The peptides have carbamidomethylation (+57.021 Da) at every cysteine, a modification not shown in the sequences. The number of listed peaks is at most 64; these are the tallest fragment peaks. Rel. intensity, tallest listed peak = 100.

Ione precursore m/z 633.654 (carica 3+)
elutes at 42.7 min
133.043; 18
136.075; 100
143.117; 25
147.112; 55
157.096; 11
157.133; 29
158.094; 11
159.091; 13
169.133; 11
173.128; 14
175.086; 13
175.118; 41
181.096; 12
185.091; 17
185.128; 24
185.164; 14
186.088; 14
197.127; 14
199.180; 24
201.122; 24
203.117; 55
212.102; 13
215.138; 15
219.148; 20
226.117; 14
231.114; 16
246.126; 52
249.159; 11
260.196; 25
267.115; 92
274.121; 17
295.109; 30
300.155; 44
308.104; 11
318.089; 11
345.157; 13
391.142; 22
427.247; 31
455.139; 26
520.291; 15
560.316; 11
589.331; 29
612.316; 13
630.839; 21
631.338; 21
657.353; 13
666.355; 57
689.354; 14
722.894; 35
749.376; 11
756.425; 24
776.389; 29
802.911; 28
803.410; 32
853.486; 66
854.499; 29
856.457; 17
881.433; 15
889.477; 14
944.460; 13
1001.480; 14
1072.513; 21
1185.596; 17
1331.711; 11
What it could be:
  M(ox)FCIAFTRPQENQIK (0.90)
Elemental formula: C83H131N23O24S2
Bond coverage: 8 of 14
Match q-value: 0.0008
Protein's organism: Phaeodactylum tricornutum
Neutral mass: 1897.940 Da
Peak labels:
133.043; 18 imm. C(cam)
136.075; 100 unknown
143.117; 25 unknown
147.112; 55 y1
157.096; 11 unknown
157.133; 29 unknown
158.094; 11 unknown
159.091; 13 unknown
169.133; 11 unknown
173.128; 14 unknown
175.086; 13 unknown
175.118; 41 unknown
181.096; 12 unknown
185.091; 17 unknown
185.128; 24 unknown
185.164; 14 unknown
186.088; 14 unknown
197.127; 14 unknown
199.180; 24 unknown
201.122; 24 unknown
203.117; 55 unknown
212.102; 13 unknown
215.138; 15 unknown
219.148; 20 unknown
226.117; 14 unknown
231.114; 16 b2-CH4SO
246.126; 52 unknown
249.159; 11 unknown
260.196; 25 y2
267.115; 92 a2
274.121; 17 unknown
295.109; 30 b2
300.155; 44 unknown
308.104; 11 unknown
318.089; 11 unknown
345.157; 13 CIA internal
391.142; 22 b3-CH4SO
427.247; 31 unknown
455.139; 26 b3
520.291; 15 unknown
560.316; 11 unknown
589.331; 29 unknown
612.316; 13 unknown
630.839; 21 y10++
631.338; 21 y5
657.353; 13 y11-H2O++
666.355; 57 y11++
689.354; 14 unknown
722.894; 35 y12++
749.376; 11 unknown
756.425; 24 unknown
776.389; 29 unknown
802.911; 28 y13++
803.410; 32 y13++ isotope
853.486; 66 unknown
854.499; 29 unknown
856.457; 17 y7
881.433; 15 unknown
889.477; 14 unknown
944.460; 13 unknown
1001.480; 14 unknown
1072.513; 21 unknown
1185.596; 17 unknown
1331.711; 11 y11

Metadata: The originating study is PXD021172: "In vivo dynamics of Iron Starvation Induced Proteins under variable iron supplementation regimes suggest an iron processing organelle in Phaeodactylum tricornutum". Taxonomy: Phaeodactylum tricornutum. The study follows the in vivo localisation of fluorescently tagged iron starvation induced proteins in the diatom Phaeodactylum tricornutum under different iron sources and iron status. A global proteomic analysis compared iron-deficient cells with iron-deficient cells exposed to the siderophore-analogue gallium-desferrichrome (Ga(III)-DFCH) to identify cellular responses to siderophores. Sample details: material: cells. Digestion was done with trypsin. Instrument | Q Exactive Plus.